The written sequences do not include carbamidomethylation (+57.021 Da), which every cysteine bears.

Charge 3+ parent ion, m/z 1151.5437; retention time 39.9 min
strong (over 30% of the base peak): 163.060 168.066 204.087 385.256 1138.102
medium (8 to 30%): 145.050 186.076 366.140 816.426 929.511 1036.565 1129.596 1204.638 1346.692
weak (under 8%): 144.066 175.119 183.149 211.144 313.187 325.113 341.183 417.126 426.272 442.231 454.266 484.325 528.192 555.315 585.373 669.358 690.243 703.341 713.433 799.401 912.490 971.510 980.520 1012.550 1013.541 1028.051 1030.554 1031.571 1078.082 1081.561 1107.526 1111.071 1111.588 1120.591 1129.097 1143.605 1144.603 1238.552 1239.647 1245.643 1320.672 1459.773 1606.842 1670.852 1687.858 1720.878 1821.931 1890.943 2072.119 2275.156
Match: IPSGVTNFITNTN[Glycan:HexNAc2Hex6]QTVPLR via the M+2 peak 90%
Modified residues: an N-glycan of composition HexNAc2Hex6 on N13
Intensity explained: 70%
Bonds covered: 14 of 18
Fragment matches: 144.07: HexNAc fragment, 168.07: HexNAc-2H2O, 175.12: y1, 183.15: a2, 186.08: HexNAc-H2O, 204.09: HexNAc, 211.14: b2, 341.18: int. PSGV, 366.14: HexHexNAc, 385.26: y3, 426.27: a5, 442.23: int. PSGVT, 454.27: b5, 484.33: y4, 528.19: Hex2HexNAc, 555.32: b6, 585.37: y5, 669.36: b7, 713.43: y6, 799.40: b8-NH3, 816.43: b8, 912.49: b9-NH3, 929.51: b9, 971.51: y18-NH3^2, 1012.55: b10-H2O, 1030.55: b10, 1036.57: Y0^2, 1138.10: Y1^2, 1143.61: y10, 1144.60: b11, 1245.64: b12, 1320.67: Y3^2, 1670.85: b16-NH3, 1687.86: b16, 2072.12: Y0

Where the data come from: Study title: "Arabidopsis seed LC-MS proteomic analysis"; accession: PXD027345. The sample under study is from Arabidopsis thaliana. Experimental condition: strain: Columbia-0; material: germinating seeds; genotype: wild type; extract: total protein, chloroform/methanol precipitation, tryptic digest. The digesting enzyme was trypsin. MS instrument: Q Exactive HF | fragmentation: HCD.